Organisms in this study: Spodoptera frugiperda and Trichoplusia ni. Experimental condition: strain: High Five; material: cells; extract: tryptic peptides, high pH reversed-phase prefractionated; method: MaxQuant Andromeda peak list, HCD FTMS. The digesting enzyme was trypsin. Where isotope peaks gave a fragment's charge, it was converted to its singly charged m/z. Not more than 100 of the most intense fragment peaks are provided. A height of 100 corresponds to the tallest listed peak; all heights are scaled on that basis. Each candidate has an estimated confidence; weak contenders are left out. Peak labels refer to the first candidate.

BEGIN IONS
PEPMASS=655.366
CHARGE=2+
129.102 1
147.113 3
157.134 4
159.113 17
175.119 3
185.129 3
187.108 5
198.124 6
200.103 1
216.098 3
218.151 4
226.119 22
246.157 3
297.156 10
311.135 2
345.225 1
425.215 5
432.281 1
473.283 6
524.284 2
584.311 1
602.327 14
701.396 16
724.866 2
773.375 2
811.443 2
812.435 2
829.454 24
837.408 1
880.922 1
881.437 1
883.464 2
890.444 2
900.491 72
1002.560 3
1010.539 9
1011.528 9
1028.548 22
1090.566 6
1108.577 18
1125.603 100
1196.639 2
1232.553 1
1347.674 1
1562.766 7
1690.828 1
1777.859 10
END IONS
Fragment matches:
mz,ion
175.119,y1 +R
246.157,y2 +A
345.225,y3 +V
473.283,y4 +Q
602.327,y5 +E
701.396,y6 +V
829.454,y7 +Q
900.491,y8 +A
1028.548,y9 +Q
1125.603,y10 +P
1196.639,y11 +A
185.129,b2 +LA
584.311,y5-H2O
811.443,y7-H2O
812.435,y7-NH3
883.464,y8-NH3
1010.539,y9-H2O
1011.528,y9-NH3
1108.577,y10-NH3
157.134,a2
198.124,PQ-CO internal
200.103,QA internal
226.119,PQ internal
297.156,APQ internal
425.215,PQAQ internal
524.284,PQAQV internal
Interpretation: LAPQAQVEQVAR
Probability correct: 99%
Modifications: none
Chemical formula: C56H96N18O18
Calculated monoisotopic mass: 1308.7150 Da
Bonds covered: 11 of 11
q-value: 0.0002
Taxon: Trichoplusia ni
Neutral mass: 1308.717 Da
Residues the ladder does not order: none